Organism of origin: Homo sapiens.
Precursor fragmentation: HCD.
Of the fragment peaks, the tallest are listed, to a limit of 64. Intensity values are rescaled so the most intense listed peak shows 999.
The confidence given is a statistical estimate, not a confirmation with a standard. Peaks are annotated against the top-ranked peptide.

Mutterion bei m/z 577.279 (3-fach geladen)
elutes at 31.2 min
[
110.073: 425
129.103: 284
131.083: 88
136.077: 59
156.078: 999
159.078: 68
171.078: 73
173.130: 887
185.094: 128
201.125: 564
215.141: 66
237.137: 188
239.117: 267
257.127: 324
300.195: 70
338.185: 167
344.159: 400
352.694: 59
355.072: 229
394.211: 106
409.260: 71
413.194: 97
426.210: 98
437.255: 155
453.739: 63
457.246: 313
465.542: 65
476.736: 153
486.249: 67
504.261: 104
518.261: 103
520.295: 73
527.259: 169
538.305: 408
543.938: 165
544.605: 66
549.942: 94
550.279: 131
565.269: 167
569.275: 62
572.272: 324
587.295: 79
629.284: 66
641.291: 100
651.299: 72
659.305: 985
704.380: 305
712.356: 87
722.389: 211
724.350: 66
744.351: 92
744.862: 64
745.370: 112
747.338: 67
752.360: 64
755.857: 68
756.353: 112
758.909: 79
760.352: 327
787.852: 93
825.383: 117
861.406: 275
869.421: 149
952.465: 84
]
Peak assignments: 110.073 imm. H | 156.078 y1 | 173.130 a2 | 185.094 int(PS) | 201.125 b2 | 237.137 int(VH) | 239.117 y2-H2O | 257.127 y2 | 300.195 b3 | 338.185 int(VHT) | 344.159 y3 | 352.694 b7-H2O 2+ | 409.260 a4 | 426.210 b8-H2O 2+ | 437.255 b4 | 457.246 y4 | 476.736 b9-H2O 2+ | 520.295 b5-H2O | 527.259 b10-H2O 2+ | 538.305 b5 | 572.272 y5 | 641.291 y6-H2O | 659.305 y6 | 704.380 b7-H2O | 722.389 b7 | 756.353 y14-H2O 2+ | 760.352 y7 | 861.406 y8 | 869.421 b8 | 952.465 b9-H2O
Interpretation: SLVHTPSM[+15.9949]TTSDLSTH [0.99]
Modified residues: oxidation on M8
Monoisotopic mass: 1728.7989 Da
Bond coverage: 13 of 15
Protein match: Rab11 family-interacting protein 4 (RAB11FIP4, Q86YS3)
Organism: Homo sapiens
Stretches of unproven order: S1-L2, P6-S7